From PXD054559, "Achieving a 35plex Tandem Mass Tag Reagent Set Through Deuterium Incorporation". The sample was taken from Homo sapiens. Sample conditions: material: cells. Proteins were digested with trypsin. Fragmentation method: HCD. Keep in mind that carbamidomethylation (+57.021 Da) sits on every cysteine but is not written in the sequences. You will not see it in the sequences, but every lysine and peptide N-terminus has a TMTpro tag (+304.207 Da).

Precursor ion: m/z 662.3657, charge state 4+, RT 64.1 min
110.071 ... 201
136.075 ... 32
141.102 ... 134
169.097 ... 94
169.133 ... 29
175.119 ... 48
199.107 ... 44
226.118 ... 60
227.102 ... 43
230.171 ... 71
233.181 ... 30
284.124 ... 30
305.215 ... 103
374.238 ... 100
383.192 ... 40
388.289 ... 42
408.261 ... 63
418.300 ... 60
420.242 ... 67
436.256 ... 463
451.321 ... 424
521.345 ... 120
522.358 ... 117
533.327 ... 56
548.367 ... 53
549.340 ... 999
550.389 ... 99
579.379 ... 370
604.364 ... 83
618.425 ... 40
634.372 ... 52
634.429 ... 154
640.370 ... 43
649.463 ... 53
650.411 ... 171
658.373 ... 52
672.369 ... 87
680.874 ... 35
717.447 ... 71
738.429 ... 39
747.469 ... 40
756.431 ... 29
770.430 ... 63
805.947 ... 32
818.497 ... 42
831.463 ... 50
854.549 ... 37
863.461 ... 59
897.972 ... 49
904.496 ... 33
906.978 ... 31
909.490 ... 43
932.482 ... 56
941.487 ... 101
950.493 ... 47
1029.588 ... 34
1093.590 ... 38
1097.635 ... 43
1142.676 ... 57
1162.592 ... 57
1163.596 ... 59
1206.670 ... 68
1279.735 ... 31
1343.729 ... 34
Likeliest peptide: LGELTM[+15.9949]QLHPVADSSPAGAK
Est. probability: 0.99
Modified residues: oxidation on M6
Molecular formula: C103[13C]14H194N26[15N]4O36S
Theoretical neutral mass: 2645.4344 Da
Intensity explained: 44%
Backbone bonds with an ion: 16 of 19
Peaks accounted for:
110.07,H immonium
226.12,internal PAG
305.22,intact tag
374.24,y5++
383.19,internal PVAD
418.30,b1+
451.32,y1+
522.36,y2+
579.38,y3+
604.36,b3+
650.41,y4+
672.37,b9++
717.45,b4+
747.47,y5+
770.43,b11++
805.95,b12++
818.50,b5+
863.46,b13++
897.97,b14-H2O++
904.50,y7-NH3+
906.98,b14++
941.49,b15-H2O++
950.49,b15++
1029.59,b7-CH4SO+
1093.59,b7+
1142.68,b8-CH4SO+
1206.67,b8+
1279.74,b9-CH4SO+
1343.73,b9+